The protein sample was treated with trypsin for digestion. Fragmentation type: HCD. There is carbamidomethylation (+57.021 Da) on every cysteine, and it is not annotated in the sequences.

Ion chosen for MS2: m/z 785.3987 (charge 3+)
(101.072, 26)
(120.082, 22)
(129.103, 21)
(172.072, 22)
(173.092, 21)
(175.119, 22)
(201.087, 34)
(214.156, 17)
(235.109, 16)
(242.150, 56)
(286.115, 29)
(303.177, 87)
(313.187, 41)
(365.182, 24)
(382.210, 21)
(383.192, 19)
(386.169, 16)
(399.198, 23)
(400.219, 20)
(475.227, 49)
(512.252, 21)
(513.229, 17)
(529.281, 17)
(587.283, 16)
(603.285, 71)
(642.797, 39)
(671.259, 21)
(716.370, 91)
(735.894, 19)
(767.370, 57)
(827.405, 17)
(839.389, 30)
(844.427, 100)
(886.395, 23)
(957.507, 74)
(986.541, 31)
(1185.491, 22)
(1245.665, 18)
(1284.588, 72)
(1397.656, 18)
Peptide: NGNIVKDPEMGEIIQLQGDQR
Conf.: almost certain, 99%
Molecular formula: C98H164N30O35S
Precursor error: +2.0 ppm
Intensity explained: 58%
Measured neutral mass: 2353.174 Da
Peak assignments:
844.427 y7
716.370 y6
303.177 y2
957.507 y8
1284.588 b12
603.285 y5
242.150 int. IQ
475.227 y4
642.797 b12^2+
286.115 b3
101.072 imm. Q
399.198 b4
172.072 b2
175.119 y1
214.156 int. IQ-CO
827.405 y7-NH3